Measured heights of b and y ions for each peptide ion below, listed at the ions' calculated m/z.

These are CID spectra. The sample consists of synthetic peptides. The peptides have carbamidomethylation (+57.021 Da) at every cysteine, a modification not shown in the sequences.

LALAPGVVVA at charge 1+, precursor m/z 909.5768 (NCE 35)
- 369.250 (2) b4
- 466.302 (1) b5
- 523.324 (5) b6
- 541.334 (100) y6
- 612.372 (20) y7
- 622.392 (33) b7
- 721.461 (79) b8
- 725.456 (6) y8
- 796.493 (1) y9
- 820.529 (90) b9

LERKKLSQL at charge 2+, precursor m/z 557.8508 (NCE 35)
- 243.134 (9) b2
- 260.160 (3) y2
- 347.193 (6) y3
- 384.758 (2) b6++
- 399.235 (8) b3
- 428.274 (11) b7++
- 436.787 (49) y7++
- 460.277 (7) y4
- 492.303 (72) b8++
- 501.309 (100) y8++
- 527.330 (18) b4
- 588.372 (10) y5
- 655.425 (22) b5
- 716.466 (7) y6
- 768.509 (26) b6
- 855.541 (8) b7
- 872.568 (3) y7

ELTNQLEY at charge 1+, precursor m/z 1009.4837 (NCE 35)
- 344.182 (5) b3
- 424.208 (1) y3
- 458.225 (3) b4
- 552.266 (11) y4
- 586.283 (31) b5
- 666.309 (7) y5
- 699.367 (45) b6
- 767.357 (13) y6
- 828.410 (100) b7
- 880.441 (1) y7

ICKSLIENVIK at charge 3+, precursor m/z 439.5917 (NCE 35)
- 147.113 (2) y1
- 260.197 (3) y2
- 274.122 (3) b2
- 301.670 (2) b5++
- 358.212 (10) b6++
- 359.265 (1) y3
- 402.217 (1) b3
- 414.763 (2) y7++
- 422.733 (2) b7++
- 473.308 (7) y4
- 489.249 (1) b4
- 522.327 (13) y9++
- 529.289 (7) b9++
- 585.831 (3) b10++
- 602.333 (100) b5
- 715.435 (7) y6
- 915.551 (2) y8
- 1057.571 (1) b9

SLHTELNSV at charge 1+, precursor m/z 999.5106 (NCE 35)
- 338.182 (5) b3
- 439.230 (21) b4
- 568.273 (43) b5
- 662.336 (6) y6
- 681.357 (91) b6
- 795.400 (75) b7
- 799.394 (84) y7
- 882.432 (100) b8